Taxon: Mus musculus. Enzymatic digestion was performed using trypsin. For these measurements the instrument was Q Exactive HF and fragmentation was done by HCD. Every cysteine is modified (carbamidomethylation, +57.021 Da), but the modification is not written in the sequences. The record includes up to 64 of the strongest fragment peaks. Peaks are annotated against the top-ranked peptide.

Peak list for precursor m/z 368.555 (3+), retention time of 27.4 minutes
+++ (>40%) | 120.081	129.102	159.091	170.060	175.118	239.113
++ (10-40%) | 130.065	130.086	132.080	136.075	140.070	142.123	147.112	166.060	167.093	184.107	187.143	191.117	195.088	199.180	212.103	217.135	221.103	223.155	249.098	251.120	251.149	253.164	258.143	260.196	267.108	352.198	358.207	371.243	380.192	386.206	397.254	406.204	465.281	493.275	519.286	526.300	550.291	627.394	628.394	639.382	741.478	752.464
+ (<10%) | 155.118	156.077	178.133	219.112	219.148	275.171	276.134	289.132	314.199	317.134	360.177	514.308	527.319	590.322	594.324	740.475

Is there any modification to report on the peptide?
None to report.

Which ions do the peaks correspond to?
129.102: y1-H2O, 130.086: y1-NH3, 147.112: y1, 187.143: a2, 260.196: y2, 352.198: b3, 397.254: y3, 465.281: b4, 526.300: y4, 639.382: y5, 752.464: y6

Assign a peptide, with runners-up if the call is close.
1. LTHLIEHLK, probability 0.99

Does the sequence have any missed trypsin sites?
No, none.

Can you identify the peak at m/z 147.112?
m/z 147.112, ion y1, the last residue (K), charge 1+.